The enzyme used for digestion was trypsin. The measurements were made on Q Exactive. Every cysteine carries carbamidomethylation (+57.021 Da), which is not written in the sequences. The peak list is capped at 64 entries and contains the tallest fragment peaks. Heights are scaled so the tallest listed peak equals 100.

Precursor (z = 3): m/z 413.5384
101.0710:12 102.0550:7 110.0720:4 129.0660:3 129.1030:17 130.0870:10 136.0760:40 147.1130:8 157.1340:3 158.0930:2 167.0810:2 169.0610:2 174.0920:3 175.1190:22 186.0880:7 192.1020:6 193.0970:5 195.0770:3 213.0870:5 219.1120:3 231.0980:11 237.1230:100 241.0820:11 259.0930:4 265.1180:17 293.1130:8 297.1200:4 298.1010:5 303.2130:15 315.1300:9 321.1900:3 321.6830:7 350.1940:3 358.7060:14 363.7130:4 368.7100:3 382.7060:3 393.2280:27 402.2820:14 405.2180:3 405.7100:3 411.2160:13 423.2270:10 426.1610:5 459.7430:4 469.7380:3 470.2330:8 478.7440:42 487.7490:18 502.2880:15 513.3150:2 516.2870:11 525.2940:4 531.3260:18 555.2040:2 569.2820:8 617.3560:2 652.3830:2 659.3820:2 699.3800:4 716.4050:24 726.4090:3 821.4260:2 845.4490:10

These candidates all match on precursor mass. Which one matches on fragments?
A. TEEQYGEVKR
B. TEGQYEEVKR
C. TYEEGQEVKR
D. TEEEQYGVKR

It's C: TYEEGQEVKR. Matched b and y ion counts: 6 for A, 6 for B, 12 for C and 5 for D.

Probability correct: 0.99
Fragment matches: 101.0710 immonium Q, 102.0550 immonium E, 136.0760 immonium Y, 158.0930 y1-NH3, 175.1190 y1, 186.0880 int. GQ, 231.0980 int. EE-CO, 237.1230 a2, 241.0820 int. EE-H2O, 259.0930 int. EE, 265.1180 b2, 293.1130 int. YE, 297.1200 int. EGQ-H2O, 303.2130 y2, 315.1300 int. EGQ, 321.1900 y5-H2O++, 321.6830 y5-NH3++, 350.1940 y6-NH3++, 358.7060 y6++, 402.2820 y3, 423.2270 y7++, 478.7440 y8-H2O++, 487.7490 y8++, 513.3150 y4-H2O, 531.3260 y4, 569.2820 y9++, 659.3820 y5, 699.3800 y6-NH3, 716.4050 y6, 845.4490 y7